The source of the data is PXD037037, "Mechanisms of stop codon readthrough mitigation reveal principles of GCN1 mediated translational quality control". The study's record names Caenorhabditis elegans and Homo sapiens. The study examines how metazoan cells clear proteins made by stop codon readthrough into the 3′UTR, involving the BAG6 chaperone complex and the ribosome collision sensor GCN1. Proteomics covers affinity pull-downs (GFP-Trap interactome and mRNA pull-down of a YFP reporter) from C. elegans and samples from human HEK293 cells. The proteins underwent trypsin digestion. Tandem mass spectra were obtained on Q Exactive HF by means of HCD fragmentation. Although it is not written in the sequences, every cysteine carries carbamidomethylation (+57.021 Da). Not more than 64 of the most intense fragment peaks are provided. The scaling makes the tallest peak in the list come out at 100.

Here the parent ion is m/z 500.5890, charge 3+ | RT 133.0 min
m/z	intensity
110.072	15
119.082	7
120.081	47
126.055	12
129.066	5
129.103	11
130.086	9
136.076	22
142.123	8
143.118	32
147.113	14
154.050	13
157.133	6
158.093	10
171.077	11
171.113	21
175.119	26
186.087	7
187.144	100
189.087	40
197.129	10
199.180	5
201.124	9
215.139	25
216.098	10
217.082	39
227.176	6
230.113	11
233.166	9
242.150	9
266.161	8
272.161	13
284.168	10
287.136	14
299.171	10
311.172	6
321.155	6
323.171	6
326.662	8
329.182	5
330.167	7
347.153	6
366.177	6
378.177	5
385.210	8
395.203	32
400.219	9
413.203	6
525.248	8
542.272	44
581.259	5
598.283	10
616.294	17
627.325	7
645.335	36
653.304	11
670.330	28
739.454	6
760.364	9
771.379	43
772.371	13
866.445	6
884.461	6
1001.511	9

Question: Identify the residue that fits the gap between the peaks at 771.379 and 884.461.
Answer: Measured gap 113.082 versus residue mass 113.084: a match to leucine or isoleucine (L/I).

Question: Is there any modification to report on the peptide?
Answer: Negative.

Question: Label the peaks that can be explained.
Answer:
175.119,y1
395.203,y3
542.272,y4
670.330,y5
771.379,y6
884.461,y7
217.082,b2
330.167,b3
616.294,b6
158.093,y1-NH3
321.155,y2-NH3
378.177,y3-NH3
525.248,y4-NH3
653.304,y5-NH3
866.445,y7-H2O
413.203,b4-H2O
598.283,b6-H2O
189.087,a2
186.087,int. NA
187.144,int. LT-CO
197.129,int. LT-H2O
215.139,int. LT
216.098,int. TN
230.113,int. TQ
287.136,int. TNA
299.171,int. NAL
311.172,int. LTN-H2O
329.182,int. LTN
400.219,int. LTNA
120.081,Imm-F
136.076,Imm-Y

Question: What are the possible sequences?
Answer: {"SELTNALTQFGYR": "secure"}

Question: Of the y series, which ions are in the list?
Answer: y1, y3, y4, y5, y6 and y7.

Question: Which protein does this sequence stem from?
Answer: EF-hand domain-containing protein (CELE_M04F3.4, Q95Y96, Caenorhabditis elegans), residues 93 to 105.

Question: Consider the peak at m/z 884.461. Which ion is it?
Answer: Assignment for m/z 884.461: y7, i.e. the last 7 residues (LTQFGYR), charge 1+.

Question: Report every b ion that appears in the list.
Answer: b2, b3 and b6.